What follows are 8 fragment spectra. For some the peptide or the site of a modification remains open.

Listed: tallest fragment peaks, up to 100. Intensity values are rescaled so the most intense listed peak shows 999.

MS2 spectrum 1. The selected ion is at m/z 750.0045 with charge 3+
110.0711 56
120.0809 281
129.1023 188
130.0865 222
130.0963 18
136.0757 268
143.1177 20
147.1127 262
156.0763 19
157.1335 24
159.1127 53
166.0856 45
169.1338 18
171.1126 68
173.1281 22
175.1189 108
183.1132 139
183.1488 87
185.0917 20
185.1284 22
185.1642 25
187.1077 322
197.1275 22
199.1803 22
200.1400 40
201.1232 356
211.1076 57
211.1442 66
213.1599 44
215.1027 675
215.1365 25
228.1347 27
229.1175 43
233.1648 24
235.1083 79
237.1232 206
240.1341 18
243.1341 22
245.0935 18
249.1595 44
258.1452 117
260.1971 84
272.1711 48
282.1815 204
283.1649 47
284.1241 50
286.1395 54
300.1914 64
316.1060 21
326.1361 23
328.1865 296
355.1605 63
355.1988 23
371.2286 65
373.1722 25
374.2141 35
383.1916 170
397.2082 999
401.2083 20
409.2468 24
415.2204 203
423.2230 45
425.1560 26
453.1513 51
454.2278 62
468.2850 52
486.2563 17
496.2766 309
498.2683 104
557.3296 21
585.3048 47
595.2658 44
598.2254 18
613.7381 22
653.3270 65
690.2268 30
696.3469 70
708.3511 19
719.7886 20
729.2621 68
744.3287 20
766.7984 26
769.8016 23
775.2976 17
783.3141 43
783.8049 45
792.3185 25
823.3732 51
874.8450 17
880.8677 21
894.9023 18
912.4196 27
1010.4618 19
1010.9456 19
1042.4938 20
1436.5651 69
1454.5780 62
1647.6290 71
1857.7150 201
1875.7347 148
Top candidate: EVDVEC[+57.0215]LSQQIDEYELLK with a calcium ion in place of two protons (+37.947 Da); the site is not settled - 0.20; alternatively EVTGSNFDEEFDNFKNDLK - 0.05; alternatively something unlisted - 0.75
Different peptides fit this precursor.
Observed mass: 2246.992 Da
Assignments under the best match: 129.1023 y_1-H2O+; 130.0865 y_1-NH3+; 136.0757 imm. Y; 147.1127 y_1+; 201.1232 a_2+; 211.1076 b_2-H2O+; 229.1175 b_2+; 260.1971 y_2+; 744.3287 parent-NH3+++; 1010.4618 y_16++; 1436.5651 b_12-H2O+; 1454.5780 b_12+; 1857.7150 b_15-H2O+; 1875.7347 b_15+

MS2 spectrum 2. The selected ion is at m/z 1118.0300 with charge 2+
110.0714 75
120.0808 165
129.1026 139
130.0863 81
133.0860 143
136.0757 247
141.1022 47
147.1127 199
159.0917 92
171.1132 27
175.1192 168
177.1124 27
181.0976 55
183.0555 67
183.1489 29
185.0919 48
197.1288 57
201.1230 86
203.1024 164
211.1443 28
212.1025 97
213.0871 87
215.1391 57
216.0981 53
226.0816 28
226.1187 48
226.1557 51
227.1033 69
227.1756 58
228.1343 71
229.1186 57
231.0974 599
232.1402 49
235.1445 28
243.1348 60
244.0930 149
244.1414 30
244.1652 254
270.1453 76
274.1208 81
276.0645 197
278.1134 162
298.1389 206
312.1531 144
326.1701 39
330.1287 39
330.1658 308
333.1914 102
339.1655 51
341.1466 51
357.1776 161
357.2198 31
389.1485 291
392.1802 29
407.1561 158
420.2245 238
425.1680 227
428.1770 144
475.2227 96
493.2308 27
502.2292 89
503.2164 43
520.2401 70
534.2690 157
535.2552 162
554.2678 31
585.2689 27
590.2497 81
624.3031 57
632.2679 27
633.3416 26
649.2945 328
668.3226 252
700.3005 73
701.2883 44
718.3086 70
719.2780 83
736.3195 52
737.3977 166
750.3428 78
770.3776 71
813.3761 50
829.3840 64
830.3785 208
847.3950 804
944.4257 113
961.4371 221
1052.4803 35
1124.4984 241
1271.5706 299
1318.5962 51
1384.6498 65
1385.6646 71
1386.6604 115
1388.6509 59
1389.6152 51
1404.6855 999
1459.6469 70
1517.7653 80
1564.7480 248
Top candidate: DC[+57.0215]LLDTIPNNINDLQTYGR - 0.90
Modifications: carbamidomethylation on C2 | Observed mass: 2234.045 Da
Assignments: 136.0757 imm. Y; 175.1192 y_1+; 232.1402 y_2+; 276.0645 b_2+; 312.1531 LDT-H2O internal; 330.1658 LDT internal; 357.1776 DLQ internal; 389.1485 b_3+; 502.2292 b_4+; 624.3031 y_5+; 700.3005 b_6-H2O+; 718.3086 b_6+; 737.3977 y_6+; 813.3761 b_7-H2O+; 1386.6604 y_12-H2O+; 1404.6855 y_12+; 1517.7653 y_13+

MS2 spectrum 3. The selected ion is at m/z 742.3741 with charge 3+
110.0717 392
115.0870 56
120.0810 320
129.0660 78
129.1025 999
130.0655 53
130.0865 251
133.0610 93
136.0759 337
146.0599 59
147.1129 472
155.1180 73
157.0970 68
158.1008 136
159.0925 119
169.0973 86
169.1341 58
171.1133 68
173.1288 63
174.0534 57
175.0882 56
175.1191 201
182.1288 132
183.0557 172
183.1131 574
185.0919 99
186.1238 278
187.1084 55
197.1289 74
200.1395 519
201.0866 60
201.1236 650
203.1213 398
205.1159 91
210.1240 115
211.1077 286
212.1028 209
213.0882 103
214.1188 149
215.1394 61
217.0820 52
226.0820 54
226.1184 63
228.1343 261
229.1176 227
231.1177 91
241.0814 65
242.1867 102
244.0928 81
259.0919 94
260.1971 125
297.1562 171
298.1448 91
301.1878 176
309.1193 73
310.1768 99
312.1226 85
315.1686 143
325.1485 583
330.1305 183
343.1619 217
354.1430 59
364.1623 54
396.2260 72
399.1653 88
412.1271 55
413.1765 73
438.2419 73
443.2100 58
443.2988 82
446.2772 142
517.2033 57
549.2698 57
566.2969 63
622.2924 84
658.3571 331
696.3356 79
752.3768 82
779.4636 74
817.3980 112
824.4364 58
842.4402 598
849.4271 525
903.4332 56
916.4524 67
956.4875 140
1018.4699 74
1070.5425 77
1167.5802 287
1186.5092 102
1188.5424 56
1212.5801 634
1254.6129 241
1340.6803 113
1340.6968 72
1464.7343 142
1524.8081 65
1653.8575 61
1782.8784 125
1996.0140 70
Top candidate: EVNVEEALKPEHPWQQYK at M+1 - 0.99
Modifications: none | Observed mass: 2224.100 Da (M+1 peak)
Assignments: 110.0717 imm. H; 129.1025 y_1-H2O+; 130.0865 y_1-NH3+; 136.0759 imm. Y; 147.1129 y_1+; 159.0925 imm. W; 201.1236 a_2+; 211.1077 b_2-H2O+; 229.1176 b_2+; 310.1768 y_2+; 312.1226 EEA-H2O internal; 315.1686 a_3+; 325.1485 b_3-H2O+; 330.1305 EEA internal; 343.1619 b_3+; 364.1623 PEH internal; 438.2419 y_3+; 549.2698 y_4-NH3+; 566.2969 y_4+; 752.3768 y_5+; 849.4271 y_6+; 1212.5801 y_9+; 1340.6803 y_10+; 1524.8081 y_12+; 1653.8575 y_13+; 1782.8784 y_14+; 1996.0140 y_16+

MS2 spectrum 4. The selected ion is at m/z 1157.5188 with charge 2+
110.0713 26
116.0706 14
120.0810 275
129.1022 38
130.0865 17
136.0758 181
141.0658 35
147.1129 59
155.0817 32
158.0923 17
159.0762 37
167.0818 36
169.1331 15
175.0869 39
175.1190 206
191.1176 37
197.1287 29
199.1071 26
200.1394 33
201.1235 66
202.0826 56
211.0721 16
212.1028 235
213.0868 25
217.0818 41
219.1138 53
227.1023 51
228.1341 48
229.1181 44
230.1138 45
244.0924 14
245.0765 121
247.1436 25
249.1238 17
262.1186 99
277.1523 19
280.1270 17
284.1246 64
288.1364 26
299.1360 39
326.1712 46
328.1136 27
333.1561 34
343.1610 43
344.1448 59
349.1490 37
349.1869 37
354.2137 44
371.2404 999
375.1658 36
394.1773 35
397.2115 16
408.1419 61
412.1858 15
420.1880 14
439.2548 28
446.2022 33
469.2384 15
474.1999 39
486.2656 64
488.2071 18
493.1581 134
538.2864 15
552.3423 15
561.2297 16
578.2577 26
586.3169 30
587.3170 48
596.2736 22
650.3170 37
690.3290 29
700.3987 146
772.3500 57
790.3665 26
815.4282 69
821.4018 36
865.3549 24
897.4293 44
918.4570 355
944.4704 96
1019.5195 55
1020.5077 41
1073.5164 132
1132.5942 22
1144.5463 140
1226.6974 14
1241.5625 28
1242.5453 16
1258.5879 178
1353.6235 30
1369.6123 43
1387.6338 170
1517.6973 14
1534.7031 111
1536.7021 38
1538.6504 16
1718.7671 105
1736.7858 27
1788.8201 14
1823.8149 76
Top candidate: ASAFNSW[+15.9949]FENAEEDLTDPVR - 0.90
Modifications: oxidation on W7 | Observed mass: 2313.023 Da
Assignments: 120.0810 imm. F; 141.0658 b_2-H2O+; 158.0923 y_1-NH3+; 159.0762 b_2+; 169.1331 PV-CO internal; 175.1190 y_1+; 191.1176 AF-CO internal; 197.1287 PV internal; 201.1235 DL-CO internal; 202.0826 NS internal; 212.1028 b_3-H2O+; 213.0868 DP internal; 217.0818 TD internal; 219.1138 AF internal; 229.1181 DL internal; 230.1138 b_3+; 244.0924 EN internal; 245.0765 ED internal; 262.1186 FN internal; 333.1561 AFN internal; 349.1490 FNS internal; 354.2137 y_3-NH3+; 371.2404 y_3+; 420.1880 SAFN internal; 469.2384 y_4-NH3+; 474.1999 b_5-NH3+; 486.2656 y_4+; 561.2297 b_6-NH3+; 578.2577 b_6+; 587.3170 y_5+; 700.3987 y_6+; 815.4282 y_7+; 944.4704 y_8+; 1073.5164 y_9+; 1144.5463 y_10+; 1241.5625 y_11-NH3+; 1258.5879 y_11+; 1369.6123 y_12-H2O+; 1387.6338 y_12+; 1534.7031 y_13+; 1718.7671 y_14-H2O+; 1736.7858 y_14+; 1823.8149 y_15+

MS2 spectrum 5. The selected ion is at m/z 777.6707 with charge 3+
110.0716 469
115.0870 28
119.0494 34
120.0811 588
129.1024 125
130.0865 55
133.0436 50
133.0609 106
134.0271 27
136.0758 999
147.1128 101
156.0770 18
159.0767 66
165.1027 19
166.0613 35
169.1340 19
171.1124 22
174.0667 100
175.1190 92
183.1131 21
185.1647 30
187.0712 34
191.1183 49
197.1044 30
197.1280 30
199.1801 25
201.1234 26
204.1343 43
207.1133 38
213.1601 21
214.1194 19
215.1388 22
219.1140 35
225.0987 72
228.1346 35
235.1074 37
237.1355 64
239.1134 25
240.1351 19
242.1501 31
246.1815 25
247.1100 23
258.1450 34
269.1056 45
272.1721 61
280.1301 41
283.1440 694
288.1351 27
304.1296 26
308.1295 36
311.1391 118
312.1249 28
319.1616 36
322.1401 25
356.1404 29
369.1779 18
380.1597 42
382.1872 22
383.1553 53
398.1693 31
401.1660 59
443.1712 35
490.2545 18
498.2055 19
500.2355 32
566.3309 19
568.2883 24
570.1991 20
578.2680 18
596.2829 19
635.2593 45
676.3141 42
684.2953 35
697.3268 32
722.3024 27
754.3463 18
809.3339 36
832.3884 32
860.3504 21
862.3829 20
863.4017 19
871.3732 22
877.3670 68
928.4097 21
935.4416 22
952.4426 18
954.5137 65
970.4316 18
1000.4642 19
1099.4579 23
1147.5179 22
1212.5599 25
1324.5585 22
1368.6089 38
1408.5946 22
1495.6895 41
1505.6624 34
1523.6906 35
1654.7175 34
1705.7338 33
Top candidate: YFSAVNSHTSGEELSSHMSFN - 0.85; alternatively something unlisted - 0.15
Modifications: none | Source protein: Piwi-like protein Siwi (LOC118265711, A0A2H1VJ96) | Position in protein: 689-709 | Observed mass: 2329.990 Da
Assignments: 110.0716 imm. H; 120.0811 imm. F; 133.0609 y_1+; 136.0758 imm. Y; 159.0767 SA internal; 171.1124 AV internal; 183.1131 LS-H2O internal; 187.0712 GE internal; 197.1044 SH-CO internal; 201.1234 LS internal; 207.1133 FS-CO internal; 214.1194 VN internal; 225.0987 SH internal; 235.1074 FS internal; 239.1134 HT internal; 240.1351 SAV-H2O internal; 258.1450 SAV internal; 269.1056 HM internal; 280.1301 y_2+; 283.1440 a_2+; 311.1391 b_2+; 356.1404 SHM internal; 380.1597 b_3-H2O+; 398.1693 b_3+; 443.1712 SSHM internal; 498.2055 y_4+; 635.2593 y_5+; 722.3024 y_6+; 809.3339 y_7+; 1324.5585 y_12+; 1408.5946 y_13-NH3+; 1505.6624 b_14-NH3+

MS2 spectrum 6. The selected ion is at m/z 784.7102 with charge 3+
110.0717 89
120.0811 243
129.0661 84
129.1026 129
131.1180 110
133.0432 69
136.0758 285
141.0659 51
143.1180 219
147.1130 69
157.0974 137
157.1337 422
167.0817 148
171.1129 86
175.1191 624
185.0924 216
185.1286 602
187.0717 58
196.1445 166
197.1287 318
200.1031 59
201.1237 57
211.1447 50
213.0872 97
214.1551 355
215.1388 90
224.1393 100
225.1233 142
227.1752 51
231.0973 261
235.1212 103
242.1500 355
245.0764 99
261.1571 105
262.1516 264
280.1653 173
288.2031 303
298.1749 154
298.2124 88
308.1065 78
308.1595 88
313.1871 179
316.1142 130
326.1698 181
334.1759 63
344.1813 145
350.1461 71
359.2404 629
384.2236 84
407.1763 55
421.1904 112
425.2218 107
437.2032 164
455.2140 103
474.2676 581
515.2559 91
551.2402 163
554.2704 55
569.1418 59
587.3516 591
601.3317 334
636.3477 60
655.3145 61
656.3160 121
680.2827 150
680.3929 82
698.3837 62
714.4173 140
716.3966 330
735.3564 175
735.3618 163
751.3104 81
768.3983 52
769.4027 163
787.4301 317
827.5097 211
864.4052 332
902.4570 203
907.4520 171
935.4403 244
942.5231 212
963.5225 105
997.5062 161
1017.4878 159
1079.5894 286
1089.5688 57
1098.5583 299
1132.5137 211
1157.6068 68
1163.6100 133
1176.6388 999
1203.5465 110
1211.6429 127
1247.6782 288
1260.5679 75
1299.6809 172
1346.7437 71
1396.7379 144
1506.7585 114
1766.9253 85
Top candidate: LALQAVDEALTADDDAELDALR with an aluminium ion in place of three protons (+23.958 Da); the site is not settled - 0.90
Observed mass: 2351.109 Da
Assignments: 157.1337 a_2+; 175.1191 y_1+; 185.1286 b_2+; 288.2031 y_2+; 298.2124 b_3+; 313.1871 ALQ internal; 316.1142 DAE internal; 359.2404 y_3+; 384.2236 ALQA internal; 474.2676 y_4+; 587.3516 y_5+; 698.3837 y_6-H2O+; 716.3966 y_6+; 735.3618 b_7+; 787.4301 y_7+; 864.4052 b_8+; 902.4570 y_8+; 907.4520 a_9+; 935.4403 b_9+; 1017.4878 y_9+; 1132.5137 y_10+; 1203.5465 y_11+

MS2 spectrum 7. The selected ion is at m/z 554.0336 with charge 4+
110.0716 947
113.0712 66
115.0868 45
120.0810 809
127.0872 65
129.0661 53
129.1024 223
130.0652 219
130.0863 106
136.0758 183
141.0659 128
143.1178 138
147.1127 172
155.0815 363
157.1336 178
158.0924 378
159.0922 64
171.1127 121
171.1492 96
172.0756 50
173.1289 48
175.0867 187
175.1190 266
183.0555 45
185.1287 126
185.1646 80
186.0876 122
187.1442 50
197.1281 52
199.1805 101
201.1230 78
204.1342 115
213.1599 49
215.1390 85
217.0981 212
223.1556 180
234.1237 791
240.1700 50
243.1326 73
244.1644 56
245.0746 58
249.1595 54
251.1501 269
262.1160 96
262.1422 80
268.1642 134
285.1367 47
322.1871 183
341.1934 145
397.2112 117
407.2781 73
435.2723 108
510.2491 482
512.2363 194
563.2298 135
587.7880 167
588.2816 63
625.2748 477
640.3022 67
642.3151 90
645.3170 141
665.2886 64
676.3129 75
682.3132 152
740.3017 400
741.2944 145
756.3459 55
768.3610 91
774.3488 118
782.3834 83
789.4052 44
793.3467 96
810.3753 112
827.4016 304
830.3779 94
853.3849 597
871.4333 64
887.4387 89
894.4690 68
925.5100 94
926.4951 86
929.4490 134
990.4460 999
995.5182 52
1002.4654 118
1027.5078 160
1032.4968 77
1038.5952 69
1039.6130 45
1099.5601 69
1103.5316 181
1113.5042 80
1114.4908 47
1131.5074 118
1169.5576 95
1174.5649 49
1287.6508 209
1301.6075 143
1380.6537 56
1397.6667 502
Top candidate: NALREDQVIALHIDN[+0.9840]GFMR - 0.99
Modifications: deamidation on N15 | Observed mass: 2212.105 Da
Assignments: 110.0716 imm. H; 120.0810 imm. F; 157.1336 AL-CO internal; 158.0924 a_2+; 175.1190 y_1+; 185.1287 AL internal; 185.1646 VI-CO internal; 186.0876 b_2+; 213.1599 VI internal; 223.1556 LH-CO internal; 245.0746 ED internal; 251.1501 LH internal; 322.1871 ALH internal; 435.2723 IALH internal; 510.2491 y_4+; 587.7880 y_10++; 625.2748 y_5+; 682.3132 b_6-NH3+; 740.3017 y_6+; 810.3753 b_7-NH3+; 827.4016 b_7+; 853.3849 y_7+; 990.4460 y_8+; 1103.5316 y_9+; 1174.5649 y_10+; 1287.6508 y_11+

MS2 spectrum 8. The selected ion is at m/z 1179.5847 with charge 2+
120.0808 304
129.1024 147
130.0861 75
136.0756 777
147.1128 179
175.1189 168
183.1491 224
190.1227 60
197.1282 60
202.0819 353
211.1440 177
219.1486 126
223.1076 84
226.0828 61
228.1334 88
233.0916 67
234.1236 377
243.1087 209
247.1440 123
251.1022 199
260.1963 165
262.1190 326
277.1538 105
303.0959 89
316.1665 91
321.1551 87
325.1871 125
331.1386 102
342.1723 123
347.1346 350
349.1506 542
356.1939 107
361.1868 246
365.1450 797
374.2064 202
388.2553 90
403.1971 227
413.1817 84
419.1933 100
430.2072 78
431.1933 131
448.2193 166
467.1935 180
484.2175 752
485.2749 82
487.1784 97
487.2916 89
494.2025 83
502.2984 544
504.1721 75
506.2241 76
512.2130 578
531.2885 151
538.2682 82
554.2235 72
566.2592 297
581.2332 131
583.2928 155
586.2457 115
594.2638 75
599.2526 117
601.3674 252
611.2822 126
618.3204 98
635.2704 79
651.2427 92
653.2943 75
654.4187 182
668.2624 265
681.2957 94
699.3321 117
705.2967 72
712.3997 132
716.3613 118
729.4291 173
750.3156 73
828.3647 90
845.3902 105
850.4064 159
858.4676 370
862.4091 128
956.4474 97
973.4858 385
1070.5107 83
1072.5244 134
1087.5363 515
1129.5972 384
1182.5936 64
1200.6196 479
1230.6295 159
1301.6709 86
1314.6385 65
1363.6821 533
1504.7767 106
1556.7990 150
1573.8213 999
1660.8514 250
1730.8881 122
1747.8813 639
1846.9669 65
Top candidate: YSNFVSSPIYLNDEQVNQIK - 0.99
Modifications: none | Observed mass: 2357.155 Da
Assignments: 120.0808 imm. F; 129.1024 y_1-H2O+; 130.0861 y_1-NH3+; 136.0756 imm. Y; 147.1128 y_1+; 183.1491 PI-CO internal; 202.0819 SN internal; 211.1440 PI internal; 219.1486 FV-CO internal; 223.1076 a_2+; 228.1334 LN internal; 233.0916 b_2-H2O+; 234.1236 NF-CO internal; 243.1087 NQ internal; 247.1440 FV internal; 251.1022 b_2+; 260.1963 y_2+; 262.1190 NF internal; 277.1538 IY internal; 331.1386 SNF-H2O internal; 347.1346 b_3-H2O+; 349.1506 SNF internal; 356.1939 NQI internal; 361.1868 NFV internal; 365.1450 b_3+; 374.2064 PIY internal; 388.2553 y_3+; 448.2193 SNFV internal; 484.2175 a_4+; 485.2749 y_4-NH3+; 487.1784 NDEQ internal; 487.2916 PIYL internal; 494.2025 b_4-H2O+; 502.2984 y_4+; 506.2241 YLND internal; 512.2130 b_4+; 601.3674 y_5+; 611.2822 b_5+; 712.3997 y_6-NH3+; 716.3613 PIYLND internal; 729.4291 y_6+; 858.4676 y_7+; 973.4858 y_8+; 1070.5107 y_9-NH3+; 1087.5363 y_9+; 1200.6196 y_10+; 1363.6821 y_11+; 1556.7990 y_13-NH3+; 1573.8213 y_13+; 1660.8514 y_14+; 1747.8813 y_15+; 1846.9669 y_16+

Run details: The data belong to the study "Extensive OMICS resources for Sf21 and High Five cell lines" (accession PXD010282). The study's record names Spodoptera frugiperda and Trichoplusia ni. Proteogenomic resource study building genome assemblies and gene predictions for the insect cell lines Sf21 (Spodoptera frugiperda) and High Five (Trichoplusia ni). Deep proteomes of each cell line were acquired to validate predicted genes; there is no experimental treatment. Cell pellets lysed by sonication in RapiGest, reduced/alkylated, TCA precipitated, LysC/trypsin digested, HLB desalted, offline high-pH RP fractionation into 10 pooled fractions; nanoLC-MS/MS DDA HCD on Orbitrap Fusion Lumos. Protein digestion was performed with trypsin. Multiply charged fragments may be listed at their singly charged m/z, since the data were charge-deconvoluted.